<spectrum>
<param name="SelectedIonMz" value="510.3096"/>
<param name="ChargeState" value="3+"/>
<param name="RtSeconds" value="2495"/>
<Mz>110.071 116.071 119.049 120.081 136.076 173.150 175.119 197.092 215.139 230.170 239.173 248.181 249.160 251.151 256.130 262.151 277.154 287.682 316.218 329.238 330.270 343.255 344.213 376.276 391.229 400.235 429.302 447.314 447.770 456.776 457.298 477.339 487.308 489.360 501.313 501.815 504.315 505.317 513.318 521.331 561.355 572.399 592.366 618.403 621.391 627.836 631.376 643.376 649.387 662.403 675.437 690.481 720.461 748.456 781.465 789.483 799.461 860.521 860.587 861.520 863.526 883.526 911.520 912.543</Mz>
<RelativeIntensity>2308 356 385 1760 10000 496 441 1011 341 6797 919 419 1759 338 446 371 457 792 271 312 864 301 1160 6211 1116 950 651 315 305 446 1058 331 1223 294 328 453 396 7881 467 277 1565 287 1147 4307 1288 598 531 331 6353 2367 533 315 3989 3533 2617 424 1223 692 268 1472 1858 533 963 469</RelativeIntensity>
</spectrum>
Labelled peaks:
376.276,y1 +K(+229.16)
505.317,y2 +E
618.403,y3 +L
781.465,y4 +Y
592.366,b3 +K(+229.16)FS
649.387,b4 +G
748.456,b5 +V
911.520,b6 +Y
487.308,y2-H2O
287.682,b3-H2O^2
631.376,b4-H2O
330.270,a1
477.339,a2
621.391,a4
720.461,a5
883.526,a6
249.160,YL-CO internal
277.154,YL internal
120.081,imm(F)
136.076,imm(Y)
230.170,whole tag
What it could be:
1. K(+229.16)FSGVYLEK(+229.16) (leaning, 80%)
2. (+229.16)-KFSGVYLEK(+229.16) (doubtful, 10%)
Source protein: Indolethylamine N-methyltransferase (Inmt, P40936) | Species: Mus musculus

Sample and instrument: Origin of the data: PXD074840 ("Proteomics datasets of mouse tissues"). The sample was sourced from Mus musculus. Conditions of this sample: strain: C57BL/6N; sex: male and female mixed in TMT set. Digestion was done with trypsin. The spectra come from Orbitrap Exploris 240, and fragmentation was by HCD.